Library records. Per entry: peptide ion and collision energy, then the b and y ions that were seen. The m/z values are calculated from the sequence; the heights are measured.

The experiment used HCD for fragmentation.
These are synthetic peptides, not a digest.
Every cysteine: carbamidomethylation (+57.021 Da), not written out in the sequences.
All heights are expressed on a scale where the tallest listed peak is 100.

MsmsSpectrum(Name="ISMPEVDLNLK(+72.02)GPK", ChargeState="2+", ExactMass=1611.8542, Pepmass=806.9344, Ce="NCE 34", ms2=[
    (147.113, 25, "y1"),
    (201.123, 41, "b2"),
    (244.166, 17, "y2"),
    (301.187, 44, "y3"),
    (501.303, 30, "y4"),
    (614.387, 10, "y5"),
    (641.356, 72, "y11++"),
    (728.430, 27, "y6"),
    (841.514, 37, "y7"),
    (956.541, 85, "y8"),
    (1055.609, 90, "y9"),
    (1184.652, 54, "y10"),
    (1281.705, 100, "y11")
])

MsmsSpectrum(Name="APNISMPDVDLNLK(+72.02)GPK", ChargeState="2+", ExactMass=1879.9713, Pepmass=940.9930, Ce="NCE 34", ms2=[
    (147.113, 51, "y1"),
    (169.097, 40, "b2"),
    (244.166, 10, "y2"),
    (283.140, 68, "b3"),
    (301.187, 44, "y3"),
    (396.224, 33, "b4"),
    (483.256, 22, "b5"),
    (501.303, 48, "y4"),
    (614.387, 18, "y5"),
    (728.430, 22, "y6"),
    (841.514, 18, "y7"),
    (925.445, 18, "b9"),
    (956.541, 12, "y8"),
    (1267.689, 100, "y11"),
    (1398.730, 16, "y12"),
    (1485.762, 14, "y13")
])

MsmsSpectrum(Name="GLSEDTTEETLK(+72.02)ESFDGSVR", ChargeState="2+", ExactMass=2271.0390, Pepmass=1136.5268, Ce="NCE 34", ms2=[
    (171.113, 15, "b2"),
    (175.119, 26, "y1"),
    (258.145, 11, "b3"),
    (274.187, 6, "y2"),
    (361.219, 3, "y3"),
    (387.187, 2, "b4"),
    (418.241, 100, "y4"),
    (502.214, 5, "b5"),
    (533.268, 19, "y5"),
    (680.336, 16, "y6"),
    (767.368, 69, "y7"),
    (896.411, 71, "y8"),
    (1096.527, 79, "y9"),
    (1209.611, 42, "y10"),
    (1310.659, 60, "y11"),
    (1439.701, 48, "y12"),
    (1568.744, 39, "y13"),
    (1669.792, 36, "y14"),
    (1770.839, 17, "y15"),
    (1885.866, 7, "y16")
])

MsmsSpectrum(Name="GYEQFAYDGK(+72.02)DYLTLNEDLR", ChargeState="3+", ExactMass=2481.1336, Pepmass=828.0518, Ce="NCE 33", ms2=[
    (175.119, 27, "y1"),
    (221.092, 3, "b2"),
    (288.203, 100, "y2"),
    (350.135, 4, "b3"),
    (403.230, 18, "y3"),
    (532.273, 11, "y4"),
    (646.315, 63, "y5"),
    (759.400, 84, "y6"),
    (859.362, 7, "b7")
])

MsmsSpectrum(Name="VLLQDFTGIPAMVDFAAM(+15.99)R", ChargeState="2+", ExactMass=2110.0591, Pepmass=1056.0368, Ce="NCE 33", ms2=[
    (175.119, 25, "y1"),
    (213.160, 40, "b2"),
    (326.244, 9, "b3"),
    (393.191, 3, "y3"),
    (454.302, 4, "b4"),
    (464.229, 4, "y4"),
    (514.239, 3, "y9++"),
    (569.329, 6, "b5"),
    (611.297, 19, "y5"),
    (726.324, 9, "y6"),
    (825.392, 3, "y7"),
    (874.467, 5, "b8"),
    (956.433, 3, "y8"),
    (1124.523, 100, "y10"),
    (1237.607, 5, "y11"),
    (1294.628, 18, "y12"),
    (1395.676, 11, "y13"),
    (1542.744, 6, "y14"),
    (1657.771, 4, "y15")
])

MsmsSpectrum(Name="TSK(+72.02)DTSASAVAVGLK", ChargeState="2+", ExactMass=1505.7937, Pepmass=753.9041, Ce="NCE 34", ms2=[
    (147.113, 29, "y1"),
    (189.087, 11, "b2"),
    (260.197, 6, "y2"),
    (317.218, 60, "y3"),
    (389.203, 19, "b3"),
    (416.287, 39, "y4"),
    (487.324, 49, "y5"),
    (504.230, 21, "b4"),
    (586.392, 18, "y6"),
    (605.278, 4, "b5"),
    (657.429, 17, "y7"),
    (659.864, 4, "y13++"),
    (744.461, 49, "y8"),
    (815.499, 48, "y9"),
    (902.531, 67, "y10"),
    (1003.578, 69, "y11"),
    (1118.605, 100, "y12"),
    (1318.721, 14, "y13")
])

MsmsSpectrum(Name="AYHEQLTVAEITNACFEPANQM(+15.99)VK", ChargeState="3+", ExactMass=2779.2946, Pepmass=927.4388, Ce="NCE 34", ms2=[
    (147.113, 36, "y1"),
    (372.167, 18, "b3"),
    (393.217, 12, "y3"),
    (402.208, 18, "y7++"),
    (501.209, 18, "b4"),
    (521.275, 7, "y4"),
    (629.268, 25, "b5"),
    (635.318, 16, "y5"),
    (706.355, 9, "y6"),
    (742.352, 28, "b6"),
    (803.408, 100, "y7"),
    (932.451, 14, "y8"),
    (1079.519, 12, "y9")
])

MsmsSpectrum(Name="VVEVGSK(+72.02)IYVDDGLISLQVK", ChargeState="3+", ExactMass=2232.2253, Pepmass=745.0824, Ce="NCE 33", ms2=[
    (147.113, 26, "y1"),
    (199.144, 47, "b2"),
    (246.181, 16, "y2"),
    (328.187, 39, "b3"),
    (374.240, 18, "y3"),
    (386.216, 7, "b7++"),
    (427.255, 13, "b4"),
    (487.324, 26, "y4"),
    (571.309, 6, "b6"),
    (574.356, 100, "y5"),
    (687.440, 86, "y6"),
    (771.425, 33, "b7"),
    (800.524, 12, "y7"),
    (857.545, 36, "y8"),
    (884.509, 23, "b8"),
    (972.572, 28, "y9"),
    (1047.572, 13, "b9"),
    (1087.599, 92, "y10"),
    (1186.668, 33, "y11"),
    (1349.731, 29, "y12"),
    (1433.716, 6, "b13"),
    (1462.815, 7, "y13")
])

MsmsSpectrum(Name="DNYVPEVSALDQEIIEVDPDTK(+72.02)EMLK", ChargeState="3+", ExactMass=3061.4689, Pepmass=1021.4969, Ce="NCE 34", ms2=[
    (147.113, 5, "y1"),
    (230.077, 100, "b2"),
    (260.197, 4, "y2"),
    (391.237, 6, "y3"),
    (393.140, 69, "b3"),
    (492.209, 11, "b4"),
    (517.265, 5, "y8++"),
    (520.280, 7, "y4"),
    (718.304, 1, "b6"),
    (720.396, 5, "y5"),
    (817.373, 1, "b7"),
    (821.444, 10, "y6"),
    (936.471, 4, "y7"),
    (1033.523, 53, "y8"),
    (1148.550, 24, "y9"),
    (1247.619, 14, "y10"),
    (1376.661, 12, "y11"),
    (1460.654, 1, "b13"),
    (1489.745, 10, "y12"),
    (1602.829, 2, "y13"),
    (1731.872, 1, "y14")
])

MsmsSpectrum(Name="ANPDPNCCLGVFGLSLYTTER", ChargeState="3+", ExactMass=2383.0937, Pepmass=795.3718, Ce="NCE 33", ms2=[
    (175.119, 22, "y1"),
    (186.087, 26, "b2"),
    (283.140, 1, "b3"),
    (304.162, 9, "y2"),
    (398.167, 7, "b4"),
    (405.209, 14, "y3"),
    (495.220, 1, "b5"),
    (506.257, 30, "y4"),
    (609.263, 3, "b6"),
    (669.320, 80, "y5"),
    (769.293, 5, "b7"),
    (782.404, 43, "y6"),
    (869.436, 100, "y7"),
    (929.324, 6, "b8"),
    (982.520, 20, "y8"),
    (993.974, 1, "y17++"),
    (1039.542, 72, "y9"),
    (1042.408, 4, "b9"),
    (1099.430, 23, "b10"),
    (1186.610, 58, "y10"),
    (1198.498, 18, "b11"),
    (1285.679, 5, "y11"),
    (1342.700, 16, "y12"),
    (1345.566, 2, "b12"),
    (1402.588, 7, "b13"),
    (1455.784, 3, "y13"),
    (1615.815, 1, "y14")
])

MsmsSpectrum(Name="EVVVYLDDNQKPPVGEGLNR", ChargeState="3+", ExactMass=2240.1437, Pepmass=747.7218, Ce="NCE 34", ms2=[
    (175.119, 6, "y1"),
    (229.118, 30, "b2"),
    (289.162, 1, "y2"),
    (328.187, 15, "b3"),
    (421.230, 1, "y8++"),
    (427.255, 4, "b4"),
    (459.267, 8, "y4"),
    (469.756, 11, "y9++"),
    (533.804, 2, "y10++"),
    (588.310, 2, "y5"),
    (590.318, 2, "b5"),
    (597.833, 1, "y11++"),
    (645.331, 10, "y6"),
    (654.855, 2, "y12++"),
    (712.368, 3, "y13++"),
    (744.400, 2, "y7"),
    (769.882, 6, "y14++"),
    (826.424, 8, "y15++"),
    (827.428, 3, "b15++"),
    (841.453, 13, "y8"),
    (907.955, 15, "y16++"),
    (938.505, 100, "y9"),
    (957.489, 7, "y17++"),
    (1007.024, 5, "y18++"),
    (1066.600, 9, "y10"),
    (1194.659, 2, "y11"),
    (1308.702, 1, "y12"),
    (1423.729, 1, "y13"),
    (1538.756, 2, "y14"),
    (1651.840, 1, "y15")
])

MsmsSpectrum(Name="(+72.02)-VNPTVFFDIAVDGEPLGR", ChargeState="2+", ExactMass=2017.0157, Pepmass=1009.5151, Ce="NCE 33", ms2=[
    (172.097, 21, "b1"),
    (175.119, 9, "y1"),
    (232.140, 12, "y2"),
    (286.140, 60, "b2"),
    (345.224, 2, "y3"),
    (383.193, 7, "b3"),
    (442.277, 90, "y4"),
    (457.241, 1, "y9++"),
    (484.240, 16, "b4"),
    (571.320, 5, "y5"),
    (583.309, 13, "b5"),
    (628.341, 100, "y6"),
    (730.377, 7, "b6"),
    (743.368, 35, "y7"),
    (842.437, 29, "y8"),
    (866.949, 1, "y16++"),
    (877.445, 1, "b7"),
    (913.474, 46, "y9"),
    (992.472, 1, "b8"),
    (1026.558, 35, "y10"),
    (1105.556, 1, "b9"),
    (1141.585, 32, "y11"),
    (1176.594, 1, "b10"),
    (1288.653, 34, "y12"),
    (1435.722, 70, "y13"),
    (1534.790, 9, "y14"),
    (1635.838, 3, "y15"),
    (1732.891, 4, "y16")
])